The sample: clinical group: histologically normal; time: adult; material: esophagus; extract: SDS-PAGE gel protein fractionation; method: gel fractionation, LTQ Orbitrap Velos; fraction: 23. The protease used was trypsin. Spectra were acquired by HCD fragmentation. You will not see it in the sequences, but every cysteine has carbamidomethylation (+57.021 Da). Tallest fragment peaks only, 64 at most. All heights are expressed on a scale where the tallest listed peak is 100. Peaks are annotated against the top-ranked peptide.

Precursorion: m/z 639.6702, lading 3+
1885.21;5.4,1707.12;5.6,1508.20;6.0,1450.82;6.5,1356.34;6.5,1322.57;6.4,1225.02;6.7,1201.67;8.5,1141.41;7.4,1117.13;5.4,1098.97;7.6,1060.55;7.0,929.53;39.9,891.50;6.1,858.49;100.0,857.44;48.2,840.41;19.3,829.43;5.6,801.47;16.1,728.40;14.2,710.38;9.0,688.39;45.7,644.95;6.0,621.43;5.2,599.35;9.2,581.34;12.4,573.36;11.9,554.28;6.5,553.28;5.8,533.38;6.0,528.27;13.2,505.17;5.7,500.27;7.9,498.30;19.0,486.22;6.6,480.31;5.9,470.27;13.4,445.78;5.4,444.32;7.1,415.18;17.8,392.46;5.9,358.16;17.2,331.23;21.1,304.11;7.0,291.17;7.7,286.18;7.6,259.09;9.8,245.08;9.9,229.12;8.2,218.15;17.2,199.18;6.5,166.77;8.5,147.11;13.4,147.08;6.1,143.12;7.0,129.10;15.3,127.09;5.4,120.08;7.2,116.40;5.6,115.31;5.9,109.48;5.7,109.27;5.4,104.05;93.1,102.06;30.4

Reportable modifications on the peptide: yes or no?
Modified: yes (carbamylation on the N-terminus).

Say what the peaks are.
147.11,y1 +K
218.15,y2 +A
331.23,y3 +I
444.32,y4 +I
573.36,y5 +E
688.39,y6 +D
801.47,y7 +L
858.49,y8 +G
929.53,y9 +A
1060.55,y10 +M
498.30,b4
599.35,b5 +T
728.40,b6 +E
857.44,b7 +E
129.10,y1-H2O
127.09,b2-H2O²⁺
581.34,b5-H2O
291.17,b5-H2O²⁺
710.38,b6-H2O
840.41,b7-NH3
229.12,internal LD
245.08,internal DE
259.09,internal EE
358.16,internal LDE
415.18,internal GLDE
102.06,immonium E
104.05,immonium M

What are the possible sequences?
  (+43.01)-VKNLTEEMAGLDEIIAK 0.99

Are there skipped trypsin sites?
Yes; the enzyme missed 1, after K2.